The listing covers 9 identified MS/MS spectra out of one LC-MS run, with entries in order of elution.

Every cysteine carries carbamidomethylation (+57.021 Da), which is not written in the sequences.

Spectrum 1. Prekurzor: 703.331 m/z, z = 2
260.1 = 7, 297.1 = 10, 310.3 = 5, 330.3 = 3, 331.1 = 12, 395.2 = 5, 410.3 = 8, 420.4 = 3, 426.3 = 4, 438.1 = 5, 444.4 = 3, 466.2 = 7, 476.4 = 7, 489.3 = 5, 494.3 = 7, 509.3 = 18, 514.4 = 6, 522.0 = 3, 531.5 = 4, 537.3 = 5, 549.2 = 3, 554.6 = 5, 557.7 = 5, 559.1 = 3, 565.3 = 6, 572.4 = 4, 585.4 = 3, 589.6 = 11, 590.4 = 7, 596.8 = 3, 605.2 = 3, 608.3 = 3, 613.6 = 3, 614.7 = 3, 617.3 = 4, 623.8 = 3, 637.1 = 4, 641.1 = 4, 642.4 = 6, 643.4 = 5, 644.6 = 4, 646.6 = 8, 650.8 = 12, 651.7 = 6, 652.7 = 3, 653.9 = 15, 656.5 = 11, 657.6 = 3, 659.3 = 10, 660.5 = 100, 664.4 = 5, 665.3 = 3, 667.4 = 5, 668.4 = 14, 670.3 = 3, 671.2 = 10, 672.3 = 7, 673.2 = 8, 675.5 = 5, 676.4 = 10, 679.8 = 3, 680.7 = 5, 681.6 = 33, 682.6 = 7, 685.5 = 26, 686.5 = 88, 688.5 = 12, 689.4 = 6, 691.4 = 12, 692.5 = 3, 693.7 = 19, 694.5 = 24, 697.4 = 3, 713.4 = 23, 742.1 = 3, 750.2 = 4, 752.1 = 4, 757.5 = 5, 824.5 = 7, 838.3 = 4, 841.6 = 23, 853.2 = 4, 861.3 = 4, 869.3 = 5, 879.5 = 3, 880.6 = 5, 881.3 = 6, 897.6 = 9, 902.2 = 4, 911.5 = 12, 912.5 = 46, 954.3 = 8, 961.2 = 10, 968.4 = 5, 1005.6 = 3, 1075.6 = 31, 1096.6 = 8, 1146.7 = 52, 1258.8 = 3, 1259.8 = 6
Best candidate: VCAYAQGFAQYK
Conf.: 99%
Chemical formula: C64H92N16O18S; Theoretical neutral mass: 1404.6496 Da; Measured neutral mass: 1404.647 Da
Peak annotations: 1146.7 is y(10), 912.5 is y(8), 1075.6 is y(9), 694.5 is p-18(2+), 713.4 is y(6), 841.6 is y(7), 509.3 is y(4), 653.9 is y(11)(2+), 331.1 is b(3), 656.5 is y(5), 676.4 is b(6)-17, 897.6 is b(8), 1096.6 is b(10), 260.1 is b(2), 466.2 is a(4), 476.4 is b(4)-18, 494.3 is b(4), 824.5 is y(7)-17, 565.3 is b(5), 310.3 is y(2), 537.3 is a(5), 968.4 is b(9), 657.6 is y(5) isotope, 420.4 is y(3)-18, 879.5 is b(8)-18

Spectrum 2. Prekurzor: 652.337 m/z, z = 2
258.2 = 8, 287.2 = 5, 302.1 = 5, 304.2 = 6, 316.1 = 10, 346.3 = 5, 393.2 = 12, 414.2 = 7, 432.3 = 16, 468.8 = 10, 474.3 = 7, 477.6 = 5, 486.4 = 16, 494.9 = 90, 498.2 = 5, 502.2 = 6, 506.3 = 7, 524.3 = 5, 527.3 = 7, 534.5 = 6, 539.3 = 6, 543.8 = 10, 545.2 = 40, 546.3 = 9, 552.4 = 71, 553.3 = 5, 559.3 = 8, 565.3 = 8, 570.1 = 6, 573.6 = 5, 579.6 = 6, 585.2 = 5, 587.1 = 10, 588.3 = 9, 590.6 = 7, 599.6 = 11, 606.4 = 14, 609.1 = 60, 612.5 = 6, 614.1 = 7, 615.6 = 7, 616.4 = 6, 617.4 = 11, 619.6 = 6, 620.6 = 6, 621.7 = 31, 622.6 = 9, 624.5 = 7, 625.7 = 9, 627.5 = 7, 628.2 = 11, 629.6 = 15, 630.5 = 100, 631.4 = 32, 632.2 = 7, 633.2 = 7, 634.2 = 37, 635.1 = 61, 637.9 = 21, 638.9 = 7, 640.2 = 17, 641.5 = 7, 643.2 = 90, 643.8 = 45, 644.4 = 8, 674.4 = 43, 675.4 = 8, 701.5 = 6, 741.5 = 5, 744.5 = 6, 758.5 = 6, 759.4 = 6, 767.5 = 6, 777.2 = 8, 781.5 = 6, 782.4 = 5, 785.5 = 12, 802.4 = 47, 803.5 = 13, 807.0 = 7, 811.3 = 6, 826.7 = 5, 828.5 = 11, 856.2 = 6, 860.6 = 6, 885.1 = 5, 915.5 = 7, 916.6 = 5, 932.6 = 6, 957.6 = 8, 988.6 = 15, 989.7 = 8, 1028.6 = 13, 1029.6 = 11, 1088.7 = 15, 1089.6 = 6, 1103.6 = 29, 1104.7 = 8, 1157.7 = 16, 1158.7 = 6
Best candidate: SLDWQELREK
Conf.: 99%
Chemical formula: C57H90N16O19; Theoretical neutral mass: 1302.6568 Da; Measured neutral mass: 1302.659 Da
Peak annotations: 630.5 is b(5), 494.9 is y(7)(2+), 643.2 is p-18(2+), 552.4 is y(8)(2+), 609.1 is y(9)(2+), 802.4 is y(6), 674.4 is y(5), 545.2 is y(4), 631.4 is b(5) isotope, 1103.6 is y(8), 432.3 is y(3), 1157.7 is b(9), 988.6 is y(7), 803.5 is y(6) isotope, 1028.6 is b(8), 785.5 is y(6)-17, 316.1 is b(3), 546.3 is y(4) isotope, 1104.7 is y(8) isotope, 675.4 is y(5) isotope, 989.7 is y(7) isotope, 258.2 is y(2)-18, 474.3 is a(4), 612.5 is b(5)-18, 1158.7 is b(9) isotope, 502.2 is b(4), 741.5 is b(6)-18

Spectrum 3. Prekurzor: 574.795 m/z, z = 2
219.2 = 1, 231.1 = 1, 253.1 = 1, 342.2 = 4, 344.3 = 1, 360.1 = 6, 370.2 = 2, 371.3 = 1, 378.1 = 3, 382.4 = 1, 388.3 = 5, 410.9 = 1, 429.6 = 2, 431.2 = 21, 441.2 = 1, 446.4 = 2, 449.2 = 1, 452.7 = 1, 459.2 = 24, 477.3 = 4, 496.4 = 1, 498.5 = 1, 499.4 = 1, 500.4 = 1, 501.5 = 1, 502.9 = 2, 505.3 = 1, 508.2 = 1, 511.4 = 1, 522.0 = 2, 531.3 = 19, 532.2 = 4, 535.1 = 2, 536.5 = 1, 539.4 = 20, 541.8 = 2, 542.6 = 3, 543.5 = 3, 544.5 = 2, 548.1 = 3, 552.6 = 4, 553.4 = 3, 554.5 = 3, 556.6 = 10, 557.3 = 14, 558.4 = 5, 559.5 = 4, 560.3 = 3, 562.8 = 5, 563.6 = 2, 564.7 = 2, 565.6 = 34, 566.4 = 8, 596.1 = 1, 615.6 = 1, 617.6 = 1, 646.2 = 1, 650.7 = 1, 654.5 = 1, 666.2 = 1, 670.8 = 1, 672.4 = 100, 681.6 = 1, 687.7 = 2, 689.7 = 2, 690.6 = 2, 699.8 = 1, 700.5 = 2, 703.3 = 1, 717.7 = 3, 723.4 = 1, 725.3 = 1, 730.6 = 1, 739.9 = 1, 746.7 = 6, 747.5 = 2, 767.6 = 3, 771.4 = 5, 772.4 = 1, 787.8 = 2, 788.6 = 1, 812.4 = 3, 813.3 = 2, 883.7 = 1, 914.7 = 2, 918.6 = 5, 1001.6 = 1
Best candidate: ETFVPLEEGK
Conf.: 90%
Chemical formula: C52H81N11O18; Theoretical neutral mass: 1147.5761 Da; Measured neutral mass: 1147.575 Da
Peak annotations: 672.4 is y(6), 565.6 is p-18(2+), 459.2 is b(4)-18, 557.3 is y(5)-18, 360.1 is b(3)-18, 918.6 is y(8), 771.4 is y(7), 477.3 is b(4), 378.1 is b(3), 772.4 is y(7) isotope

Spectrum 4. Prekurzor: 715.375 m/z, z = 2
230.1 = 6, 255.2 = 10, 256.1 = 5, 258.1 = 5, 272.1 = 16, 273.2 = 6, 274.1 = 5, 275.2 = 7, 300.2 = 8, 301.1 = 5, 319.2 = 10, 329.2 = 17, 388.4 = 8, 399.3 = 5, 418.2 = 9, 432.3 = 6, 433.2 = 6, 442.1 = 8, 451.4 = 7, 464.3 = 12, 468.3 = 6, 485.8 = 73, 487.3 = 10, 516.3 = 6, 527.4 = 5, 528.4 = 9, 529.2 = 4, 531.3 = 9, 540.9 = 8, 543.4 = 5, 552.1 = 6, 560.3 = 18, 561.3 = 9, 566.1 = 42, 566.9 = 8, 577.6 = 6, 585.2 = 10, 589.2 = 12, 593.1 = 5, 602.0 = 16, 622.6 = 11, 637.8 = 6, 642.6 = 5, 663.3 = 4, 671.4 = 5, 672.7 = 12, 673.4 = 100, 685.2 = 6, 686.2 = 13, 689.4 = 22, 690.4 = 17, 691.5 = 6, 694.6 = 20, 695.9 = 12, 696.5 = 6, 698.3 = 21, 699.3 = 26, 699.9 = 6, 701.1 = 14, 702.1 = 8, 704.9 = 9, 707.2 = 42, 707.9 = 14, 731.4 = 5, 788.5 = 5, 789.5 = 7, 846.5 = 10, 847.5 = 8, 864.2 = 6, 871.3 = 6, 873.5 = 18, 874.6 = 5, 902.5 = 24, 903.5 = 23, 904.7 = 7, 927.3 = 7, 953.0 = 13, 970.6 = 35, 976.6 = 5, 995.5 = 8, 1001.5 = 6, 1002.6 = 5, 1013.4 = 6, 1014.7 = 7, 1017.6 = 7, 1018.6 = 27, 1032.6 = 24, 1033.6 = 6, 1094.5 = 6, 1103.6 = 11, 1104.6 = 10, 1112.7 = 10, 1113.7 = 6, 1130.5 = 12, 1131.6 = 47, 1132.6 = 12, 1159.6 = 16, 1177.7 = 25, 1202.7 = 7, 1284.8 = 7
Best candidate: WILDNVEGAREK
Conf.: 99%
Chemical formula: C63H100N18O20; Theoretical neutral mass: 1428.7361 Da; Measured neutral mass: 1428.735 Da
Peak annotations: 566.1 is y(10)(2+), 902.5 is y(8), 689.4 is y(6), 560.3 is y(5), 272.1 is a(2), 1130.5 is y(10), 622.6 is y(11)(2+), 1112.7 is y(10)-18, 528.4 is b(4), 561.3 is y(5) isotope, 300.2 is b(2), 1017.6 is y(9), 432.3 is y(3), 258.1 is y(2)-18, 788.5 is y(7), 543.4 is y(5)-17, 671.4 is y(6)-18

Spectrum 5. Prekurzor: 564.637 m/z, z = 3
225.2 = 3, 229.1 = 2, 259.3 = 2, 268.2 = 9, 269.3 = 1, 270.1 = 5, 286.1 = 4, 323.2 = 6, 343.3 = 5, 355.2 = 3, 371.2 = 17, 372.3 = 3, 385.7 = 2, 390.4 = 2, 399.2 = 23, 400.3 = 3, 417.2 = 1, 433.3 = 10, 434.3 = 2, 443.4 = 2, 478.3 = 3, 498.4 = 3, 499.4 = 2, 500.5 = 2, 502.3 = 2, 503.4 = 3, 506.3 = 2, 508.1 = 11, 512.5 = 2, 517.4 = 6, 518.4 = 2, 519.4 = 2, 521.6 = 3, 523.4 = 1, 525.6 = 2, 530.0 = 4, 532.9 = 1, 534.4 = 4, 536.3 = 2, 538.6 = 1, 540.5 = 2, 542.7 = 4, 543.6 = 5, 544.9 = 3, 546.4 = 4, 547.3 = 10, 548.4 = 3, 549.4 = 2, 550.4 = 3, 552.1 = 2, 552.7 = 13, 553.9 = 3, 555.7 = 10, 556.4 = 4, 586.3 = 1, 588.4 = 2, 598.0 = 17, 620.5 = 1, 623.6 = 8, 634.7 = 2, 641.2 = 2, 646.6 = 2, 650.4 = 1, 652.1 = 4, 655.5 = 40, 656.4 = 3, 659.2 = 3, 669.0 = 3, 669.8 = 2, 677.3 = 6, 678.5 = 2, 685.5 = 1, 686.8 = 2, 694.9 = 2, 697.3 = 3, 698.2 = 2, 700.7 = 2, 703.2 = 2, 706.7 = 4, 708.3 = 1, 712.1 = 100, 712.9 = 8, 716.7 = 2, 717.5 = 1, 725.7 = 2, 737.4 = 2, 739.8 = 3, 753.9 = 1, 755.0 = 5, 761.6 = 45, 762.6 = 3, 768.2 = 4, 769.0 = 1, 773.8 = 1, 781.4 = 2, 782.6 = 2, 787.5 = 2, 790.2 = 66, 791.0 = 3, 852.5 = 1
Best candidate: LGVIDDRADSFISGVK
Conf.: 99%
Chemical formula: C74H122N20O25; Theoretical neutral mass: 1690.8890 Da; Measured neutral mass: 1690.889 Da
Peak annotations: 712.1 is y(13)(2+), 790.2 is y(15)(2+), 761.6 is y(14)(2+), 655.5 is y(12)(2+), 399.2 is y(11)(3+), 598.0 is y(11)(2+), 508.1 is y(14)(3+), 270.1 is b(3), 503.4 is y(5), 498.4 is b(5), 737.4 is y(7)

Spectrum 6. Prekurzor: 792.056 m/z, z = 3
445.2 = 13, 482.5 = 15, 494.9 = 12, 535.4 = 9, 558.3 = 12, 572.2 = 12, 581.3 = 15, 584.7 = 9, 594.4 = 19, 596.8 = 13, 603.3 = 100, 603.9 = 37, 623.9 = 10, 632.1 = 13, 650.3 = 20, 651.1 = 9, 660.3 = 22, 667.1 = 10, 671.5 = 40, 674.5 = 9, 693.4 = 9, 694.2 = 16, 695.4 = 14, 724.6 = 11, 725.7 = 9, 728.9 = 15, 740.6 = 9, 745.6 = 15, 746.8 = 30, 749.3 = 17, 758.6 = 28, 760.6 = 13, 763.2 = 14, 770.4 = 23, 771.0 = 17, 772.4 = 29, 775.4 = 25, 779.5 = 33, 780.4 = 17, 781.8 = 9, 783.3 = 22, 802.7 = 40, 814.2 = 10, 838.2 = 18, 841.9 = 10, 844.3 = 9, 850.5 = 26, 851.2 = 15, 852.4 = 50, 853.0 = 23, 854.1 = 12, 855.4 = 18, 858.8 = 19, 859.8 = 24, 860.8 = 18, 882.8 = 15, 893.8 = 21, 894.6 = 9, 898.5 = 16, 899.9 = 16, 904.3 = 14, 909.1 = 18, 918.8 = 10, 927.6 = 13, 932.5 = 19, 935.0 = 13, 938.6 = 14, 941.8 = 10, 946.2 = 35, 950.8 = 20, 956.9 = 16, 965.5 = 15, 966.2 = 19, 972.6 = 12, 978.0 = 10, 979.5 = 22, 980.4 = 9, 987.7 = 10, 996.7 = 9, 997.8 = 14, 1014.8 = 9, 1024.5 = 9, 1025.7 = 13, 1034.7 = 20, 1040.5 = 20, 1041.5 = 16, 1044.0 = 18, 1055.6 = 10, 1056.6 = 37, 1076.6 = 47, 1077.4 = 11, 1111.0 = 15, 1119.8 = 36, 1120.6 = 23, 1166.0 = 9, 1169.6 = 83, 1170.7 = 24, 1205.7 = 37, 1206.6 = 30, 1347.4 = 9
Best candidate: VDMVLIQQEIPEETVDEVCK
Conf.: 99%
Chemical formula: C101H168N24O37S2; Theoretical neutral mass: 2373.1444 Da; Measured neutral mass: 2373.146 Da
Peak annotations: 603.3 is y(10)(2+), 1169.6 is b(10), 852.4 is y(14)(2+), 671.5 is b(6), 1056.6 is b(9), 1205.7 is y(10), 1206.6 is y(10) isotope, 850.5 is y(7), 1170.7 is b(10) isotope, 979.5 is y(8), 650.3 is y(5), 1034.7 is b(18)(2+), 909.1 is y(15)(2+), 965.5 is y(16)(2+), 763.2 is b(13)(2+), 445.2 is b(4), 927.6 is b(8), 724.6 is y(12)(2+), 535.4 is y(4), 980.4 is y(8) isotope

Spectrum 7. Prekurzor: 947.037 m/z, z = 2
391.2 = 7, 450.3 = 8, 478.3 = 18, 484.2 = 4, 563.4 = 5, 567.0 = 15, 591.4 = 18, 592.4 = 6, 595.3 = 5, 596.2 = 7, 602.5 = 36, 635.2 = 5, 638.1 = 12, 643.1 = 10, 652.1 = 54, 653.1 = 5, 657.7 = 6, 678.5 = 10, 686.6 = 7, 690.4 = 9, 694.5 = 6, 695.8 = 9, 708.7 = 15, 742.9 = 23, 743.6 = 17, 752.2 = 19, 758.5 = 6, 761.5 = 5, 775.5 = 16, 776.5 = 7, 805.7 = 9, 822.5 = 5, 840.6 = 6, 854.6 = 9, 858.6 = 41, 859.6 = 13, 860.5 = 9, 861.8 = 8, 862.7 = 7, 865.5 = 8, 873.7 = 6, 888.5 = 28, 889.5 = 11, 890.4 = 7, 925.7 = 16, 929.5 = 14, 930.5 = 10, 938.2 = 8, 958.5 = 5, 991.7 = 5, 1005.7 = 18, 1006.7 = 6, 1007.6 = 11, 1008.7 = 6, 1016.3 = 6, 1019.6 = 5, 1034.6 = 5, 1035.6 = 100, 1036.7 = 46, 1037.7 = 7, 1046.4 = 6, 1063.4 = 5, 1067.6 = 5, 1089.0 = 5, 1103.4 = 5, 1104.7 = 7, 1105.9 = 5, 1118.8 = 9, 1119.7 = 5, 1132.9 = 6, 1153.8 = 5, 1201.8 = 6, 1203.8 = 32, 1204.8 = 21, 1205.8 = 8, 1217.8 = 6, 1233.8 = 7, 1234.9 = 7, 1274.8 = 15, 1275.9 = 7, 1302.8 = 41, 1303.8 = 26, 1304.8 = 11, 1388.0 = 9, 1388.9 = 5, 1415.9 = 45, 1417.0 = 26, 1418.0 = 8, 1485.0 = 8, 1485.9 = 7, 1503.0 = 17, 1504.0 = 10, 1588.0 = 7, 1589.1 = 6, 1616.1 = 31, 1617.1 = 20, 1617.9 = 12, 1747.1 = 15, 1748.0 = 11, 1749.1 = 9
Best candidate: GIIGYRDIFPAVLSLMK
Conf.: 99%
Chemical formula: C89H145N21O22S; Theoretical neutral mass: 1892.0594 Da; Measured neutral mass: 1892.059 Da
Peak annotations: 1035.6 is b(9), 652.1 is b(12)(2+), 1036.7 is b(9) isotope, 1415.9 is b(13), 858.6 is y(8), 1302.8 is b(12), 602.5 is b(11)(2+), 1203.8 is b(11), 1616.1 is b(15), 888.5 is b(8), 1417.0 is b(13) isotope, 1303.8 is b(12) isotope, 1204.8 is b(11) isotope, 1617.1 is b(15) isotope, 752.2 is b(14)(2+), 1005.7 is y(9), 478.3 is y(4), 591.4 is y(5), 1503.0 is b(14), 775.5 is b(7), 708.7 is b(13)(2+), 1274.8 is a(12), 567.0 is b(10)(2+), 1747.1 is b(16), 859.6 is y(8) isotope, 889.5 is b(8) isotope, 1748.0 is b(16) isotope, 1504.0 is b(14) isotope, 690.4 is y(6), 1118.8 is y(10), 805.7 is y(14)(2+), 938.2 is p-18(2+), 1485.0 is b(14)-18, 1233.8 is y(11), 1104.7 is a(10), 391.2 is y(3), 776.5 is b(7) isotope, 1588.0 is a(15), 1234.9 is y(11) isotope, 1006.7 is y(9) isotope, 758.5 is b(7)-17, 592.4 is y(5) isotope, 840.6 is y(8)-18, 1119.7 is y(10) isotope, 761.5 is y(7)

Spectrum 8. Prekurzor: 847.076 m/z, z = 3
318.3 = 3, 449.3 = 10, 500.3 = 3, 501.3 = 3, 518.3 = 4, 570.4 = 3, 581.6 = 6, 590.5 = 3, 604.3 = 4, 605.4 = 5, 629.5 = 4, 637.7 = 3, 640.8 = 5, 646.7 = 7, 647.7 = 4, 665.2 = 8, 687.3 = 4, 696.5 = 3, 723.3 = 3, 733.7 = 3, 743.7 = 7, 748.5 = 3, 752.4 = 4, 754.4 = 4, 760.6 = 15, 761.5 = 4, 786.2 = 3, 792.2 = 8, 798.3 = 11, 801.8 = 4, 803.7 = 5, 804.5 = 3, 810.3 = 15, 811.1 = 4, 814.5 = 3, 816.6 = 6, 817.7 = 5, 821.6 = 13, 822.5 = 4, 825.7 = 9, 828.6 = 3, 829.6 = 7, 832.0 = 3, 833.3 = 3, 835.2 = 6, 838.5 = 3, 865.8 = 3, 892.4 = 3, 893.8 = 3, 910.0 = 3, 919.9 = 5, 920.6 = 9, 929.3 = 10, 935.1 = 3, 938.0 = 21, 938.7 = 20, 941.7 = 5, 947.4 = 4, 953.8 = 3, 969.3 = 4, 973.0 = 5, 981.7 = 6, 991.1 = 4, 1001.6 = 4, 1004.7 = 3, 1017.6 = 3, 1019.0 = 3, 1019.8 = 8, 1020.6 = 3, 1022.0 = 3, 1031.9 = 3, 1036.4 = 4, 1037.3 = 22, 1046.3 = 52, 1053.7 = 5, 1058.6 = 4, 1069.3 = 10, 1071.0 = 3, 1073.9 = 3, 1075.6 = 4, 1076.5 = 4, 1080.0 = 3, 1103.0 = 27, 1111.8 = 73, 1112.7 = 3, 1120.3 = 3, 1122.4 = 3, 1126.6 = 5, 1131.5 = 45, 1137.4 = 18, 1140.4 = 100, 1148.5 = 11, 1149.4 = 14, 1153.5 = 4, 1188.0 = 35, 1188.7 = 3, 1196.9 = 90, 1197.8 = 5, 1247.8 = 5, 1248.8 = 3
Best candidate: ELCDEYVNRIVEVVRSEMGLE
Conf.: 99%
Chemical formula: C107H175N29O38S2; Theoretical neutral mass: 2538.2094 Da; Measured neutral mass: 2538.206 Da
Peak annotations: 1140.4 is b(19)(2+), 1196.9 is b(20)(2+), 1111.8 is b(18)(2+), 1046.3 is b(17)(2+), 1188.0 is b(20)-18(2+), 1037.3 is b(17)-18(2+), 938.0 is b(15)(2+) or y(16)-18(2+), 810.3 is b(6), 1149.4 is y(19)(2+), 821.6 is y(7), 1148.5 is y(10), 798.3 is b(20)(3+) or y(20)-18(3+), 449.3 is y(4), 929.3 is b(15)-18(2+), 1069.3 is y(18)(2+), 920.6 is y(8), 665.2 is y(6), 1019.8 is y(9), 1247.8 is y(11), 518.3 is b(4), 822.5 is y(7) isotope, 811.1 is b(6) isotope, 318.3 is y(3), 1248.8 is y(11) isotope, 1020.6 is y(9) isotope

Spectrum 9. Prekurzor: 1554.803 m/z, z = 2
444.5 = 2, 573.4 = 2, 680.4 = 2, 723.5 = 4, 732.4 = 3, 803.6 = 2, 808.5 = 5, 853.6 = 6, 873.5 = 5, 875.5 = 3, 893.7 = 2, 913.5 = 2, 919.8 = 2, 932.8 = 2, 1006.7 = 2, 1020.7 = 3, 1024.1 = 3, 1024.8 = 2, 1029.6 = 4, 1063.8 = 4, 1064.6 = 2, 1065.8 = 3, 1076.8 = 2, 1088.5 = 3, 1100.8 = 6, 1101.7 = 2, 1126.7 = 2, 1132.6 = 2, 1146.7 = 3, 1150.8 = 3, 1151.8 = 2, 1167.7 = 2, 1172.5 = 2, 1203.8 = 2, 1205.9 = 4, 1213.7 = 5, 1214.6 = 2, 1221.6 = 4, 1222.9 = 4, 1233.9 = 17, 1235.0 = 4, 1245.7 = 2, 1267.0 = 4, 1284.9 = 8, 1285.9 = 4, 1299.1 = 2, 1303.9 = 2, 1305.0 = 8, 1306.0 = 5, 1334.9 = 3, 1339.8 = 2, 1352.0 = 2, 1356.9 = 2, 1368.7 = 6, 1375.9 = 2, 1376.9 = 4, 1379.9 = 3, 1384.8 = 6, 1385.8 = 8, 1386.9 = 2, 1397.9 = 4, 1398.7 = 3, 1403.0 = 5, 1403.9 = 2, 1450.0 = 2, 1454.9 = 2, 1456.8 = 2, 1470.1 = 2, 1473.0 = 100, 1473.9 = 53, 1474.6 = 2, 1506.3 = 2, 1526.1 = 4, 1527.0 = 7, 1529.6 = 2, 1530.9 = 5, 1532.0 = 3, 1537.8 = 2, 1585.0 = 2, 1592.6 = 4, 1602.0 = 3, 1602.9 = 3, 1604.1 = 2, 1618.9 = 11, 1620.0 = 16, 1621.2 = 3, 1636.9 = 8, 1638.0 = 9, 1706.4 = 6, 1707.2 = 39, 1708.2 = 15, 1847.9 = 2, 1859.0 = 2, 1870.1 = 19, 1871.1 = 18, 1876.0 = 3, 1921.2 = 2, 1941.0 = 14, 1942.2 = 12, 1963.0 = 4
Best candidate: GGGEIVNLLGNGSAYYAPAASLTEMVEAILK
Conf.: 99%
Chemical formula: C138H222N34O45S; Theoretical neutral mass: 3107.5849 Da; Measured neutral mass: 3107.591 Da
Peak annotations: 1473.0 is y(14), 1473.9 is y(14) isotope, 1707.2 is y(16), 1870.1 is y(17), 1871.1 is y(17) isotope, 1233.9 is y(11), 1620.0 is b(17)-17, 1708.2 is y(16) isotope, 1941.0 is y(18), 1942.2 is y(18) isotope, 1618.9 is b(17)-18, 1638.0 is b(17) isotope, 1636.9 is b(17), 1305.0 is y(12), 1385.8 is b(15)-17, 853.6 is b(9), 1384.8 is b(15)-18, 1403.0 is b(15), 1306.0 is y(12) isotope, 1235.0 is y(11) isotope, 723.5 is b(8)-17, 1963.0 is b(21), 1063.8 is b(12)-18, 1150.8 is b(13)-18, 1621.2 is b(17)-17 isotope, 1876.0 is b(20), 1146.7 is y(10), 1859.0 is b(20)-17, 893.7 is b(10)-17, 573.4 is y(5), 1454.9 is y(14)-18, 1403.9 is b(15) isotope, 803.6 is y(7), 1375.9 is y(13), 1006.7 is b(11)-18, 444.5 is y(4), 1386.9 is b(15)-17 isotope

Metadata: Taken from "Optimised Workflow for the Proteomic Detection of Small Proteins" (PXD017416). This sample is of Bacillus subtilis subsp. subtilis str. 168 origin. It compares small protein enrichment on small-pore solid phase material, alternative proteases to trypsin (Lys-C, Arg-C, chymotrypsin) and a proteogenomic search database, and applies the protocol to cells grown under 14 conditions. Experimental condition: strain: 168 trp+; material: cells; extract: Lys-C digest; method: LTQ Orbitrap Elite, CID. Enzymatic digestion was performed using trypsin. Frag. method: CID. The fragment scans are low resolution (about ±0.5 m/z).